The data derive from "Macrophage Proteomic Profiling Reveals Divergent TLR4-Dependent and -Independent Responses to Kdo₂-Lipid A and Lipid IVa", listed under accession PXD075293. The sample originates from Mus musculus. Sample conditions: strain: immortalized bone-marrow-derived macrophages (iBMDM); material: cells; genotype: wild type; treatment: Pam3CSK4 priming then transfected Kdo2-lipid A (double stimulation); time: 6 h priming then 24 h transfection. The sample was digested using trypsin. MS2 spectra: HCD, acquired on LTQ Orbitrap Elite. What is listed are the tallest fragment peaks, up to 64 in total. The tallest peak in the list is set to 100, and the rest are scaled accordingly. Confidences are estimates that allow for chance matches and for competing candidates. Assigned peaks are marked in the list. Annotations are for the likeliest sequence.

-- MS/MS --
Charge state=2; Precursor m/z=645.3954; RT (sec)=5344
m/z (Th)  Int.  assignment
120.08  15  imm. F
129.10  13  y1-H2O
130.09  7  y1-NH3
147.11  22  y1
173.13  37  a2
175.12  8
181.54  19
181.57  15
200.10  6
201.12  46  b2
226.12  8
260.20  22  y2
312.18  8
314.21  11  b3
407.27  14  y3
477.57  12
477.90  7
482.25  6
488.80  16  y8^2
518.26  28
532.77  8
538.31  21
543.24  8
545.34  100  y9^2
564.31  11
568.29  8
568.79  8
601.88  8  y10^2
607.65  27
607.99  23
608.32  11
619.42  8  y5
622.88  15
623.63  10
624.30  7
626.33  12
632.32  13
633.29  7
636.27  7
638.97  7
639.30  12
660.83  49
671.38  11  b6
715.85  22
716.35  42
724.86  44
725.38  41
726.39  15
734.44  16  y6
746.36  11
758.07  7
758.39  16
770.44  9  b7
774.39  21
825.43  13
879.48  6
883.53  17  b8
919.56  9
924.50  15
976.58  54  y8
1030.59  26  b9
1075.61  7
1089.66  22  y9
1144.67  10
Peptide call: SLLNKDVIFLK
ID confidence: 99%
Elemental formula: C61H104N14O16
Theoretical neutral mass: 1288.7755 Da
Intensity explained: 42%
Bond coverage: 9 of 10
Organism: Mus musculus
Observed mass: 1288.776 Da